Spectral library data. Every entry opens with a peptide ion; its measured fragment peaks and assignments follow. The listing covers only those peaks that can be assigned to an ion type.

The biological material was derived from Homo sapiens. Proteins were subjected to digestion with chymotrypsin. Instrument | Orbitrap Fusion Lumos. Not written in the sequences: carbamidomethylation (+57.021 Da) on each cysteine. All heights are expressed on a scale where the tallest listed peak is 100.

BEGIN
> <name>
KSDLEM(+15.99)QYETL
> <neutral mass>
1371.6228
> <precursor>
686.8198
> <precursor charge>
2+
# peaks
	101.0704   17 (imm. Q)
	102.0555   19 (imm. E)
	132.1027   36 (y1)
	136.0763   71 (imm. Y)
	213.0870   16 (int ET-H2O)
	215.1405   25 (y2-H2O)
	231.0979   11 (int ET)
	233.1503   100 (y2)
	293.1136   11 (int YE)
	573.2939   24 (b5)
	656.3296   12 (b6-CH4SO)
	677.8224   12 (precursor-H2O^2+)
	678.3269   15 (precursor-H2O^2+ isotope)
	720.3177   22 (b6)
	784.3811   11 (b7-CH4SO)
	830.3719   11 (b7-H2O)
	831.3615   11 (b7-NH3)
	848.3823   58 (b7)
	947.4455   16 (b8-CH4SO)
	983.4491   11 (a8)
	1011.4510   35 (b8)
	1076.4969   19 (b9-CH4SO)
	1140.4840   42 (b9)
END
Conf.: 99%

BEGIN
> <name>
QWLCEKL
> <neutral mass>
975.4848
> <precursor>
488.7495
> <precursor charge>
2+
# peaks
	101.0716   9 (a1)
	132.1025   16 (y1)
	133.0436   12 (imm. C(cam))
	159.0923   9 (imm. W)
	240.1352   46 (int EK-H2O)
	258.1459   11 (int EK)
	260.1979   50 (y2)
	274.1231   12 (int LC)
	287.1514   29 (a2)
	290.0817   28 (int CE)
	297.1358   32 (b2-H2O)
	298.1181   28 (b2-NH3)
	331.6819   13 (y5^2+)
	371.2304   16 (y3-H2O)
	389.2409   22 (y3)
	400.1664   9 (int CEK-H2O)
	403.1659   14 (int LCE)
	410.2201   23 (b3-H2O)
	411.2049   16 (b3-NH3)
	418.1777   18 (int CEK)
	423.2034   35 (b6^2+)
	479.7462   91 (precursor-H2O^2+)
	531.2615   13 (y4-H2O)
	549.2722   100 (y4)
	570.2517   20 (b4-H2O)
	662.3566   67 (y5)
	699.2943   45 (b5-H2O)
	827.3917   11 (b6-H2O)
	848.4363   9 (y6)
END
Conf.: 99%